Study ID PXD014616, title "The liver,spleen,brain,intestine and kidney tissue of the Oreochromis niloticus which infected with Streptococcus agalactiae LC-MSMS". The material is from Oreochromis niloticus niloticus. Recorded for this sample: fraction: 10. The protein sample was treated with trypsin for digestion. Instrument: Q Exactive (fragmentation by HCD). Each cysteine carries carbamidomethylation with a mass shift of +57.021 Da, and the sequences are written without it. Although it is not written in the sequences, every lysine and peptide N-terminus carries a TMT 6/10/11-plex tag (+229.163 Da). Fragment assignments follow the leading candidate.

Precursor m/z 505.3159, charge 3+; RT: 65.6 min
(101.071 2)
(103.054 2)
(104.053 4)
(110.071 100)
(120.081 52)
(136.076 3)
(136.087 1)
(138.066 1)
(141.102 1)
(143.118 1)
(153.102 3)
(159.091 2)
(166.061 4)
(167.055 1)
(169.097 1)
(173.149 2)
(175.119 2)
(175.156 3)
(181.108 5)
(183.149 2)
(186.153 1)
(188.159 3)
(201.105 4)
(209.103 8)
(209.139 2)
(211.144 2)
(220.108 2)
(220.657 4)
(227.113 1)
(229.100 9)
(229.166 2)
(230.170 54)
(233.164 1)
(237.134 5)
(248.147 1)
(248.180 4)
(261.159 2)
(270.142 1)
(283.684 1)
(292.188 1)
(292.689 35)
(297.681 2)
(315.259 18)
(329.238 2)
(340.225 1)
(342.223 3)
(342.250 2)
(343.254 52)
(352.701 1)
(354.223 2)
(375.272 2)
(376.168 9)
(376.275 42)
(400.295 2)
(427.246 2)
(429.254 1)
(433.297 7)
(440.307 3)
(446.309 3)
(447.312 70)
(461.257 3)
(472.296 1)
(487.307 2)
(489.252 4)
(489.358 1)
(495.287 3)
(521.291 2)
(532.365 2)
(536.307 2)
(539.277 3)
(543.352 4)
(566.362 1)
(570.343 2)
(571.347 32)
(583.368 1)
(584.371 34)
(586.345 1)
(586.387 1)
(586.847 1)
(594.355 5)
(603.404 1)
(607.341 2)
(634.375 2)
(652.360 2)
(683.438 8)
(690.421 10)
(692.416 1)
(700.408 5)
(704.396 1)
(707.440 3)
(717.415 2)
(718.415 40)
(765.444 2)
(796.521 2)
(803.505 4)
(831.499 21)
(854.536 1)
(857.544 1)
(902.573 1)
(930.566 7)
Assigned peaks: 110.071 (Imm-H), 447.312 (y2), 230.170 (whole tag), 120.081 (Imm-F), 343.254 (b1), 376.275 (y1), 718.415 (b4), 292.689 (y3²⁺), 584.371 (y3), 571.347 (b3), 831.499 (b5), 315.259 (a1), 690.421 (a4), 376.168 (int PMF), 229.100 (int PM), 683.438 (y4), 209.103 (int HA), 930.566 (b6), 181.108 (int HA-CO), 700.408 (b4-H2O), 237.134 (int VH), 803.505 (a5), 489.252 (int PMFL), 543.352 (a3), 201.105 (int PM-CO), 104.053 (Imm-M), 440.307 (b2), 342.223 (y4²⁺), 796.521 (y5), 209.139 (int VH-CO), 261.159 (int FL), 902.573 (a6), 472.296 (y6²⁺), 233.164 (int FL-CO), 586.847 (y8²⁺ 13C), 586.345 (y8²⁺), 566.362 (y3-H2O)
Ranked matches:
* IPMFLVHAK, near certain, 99%
Modifications: only the fixed ones
Formula: C67[13C]8H122N14[15N]2O14S
Intensity explained: 83%
Backbone bonds with an ion: 8 of 8
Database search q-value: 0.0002
Order not shown by the fragments: none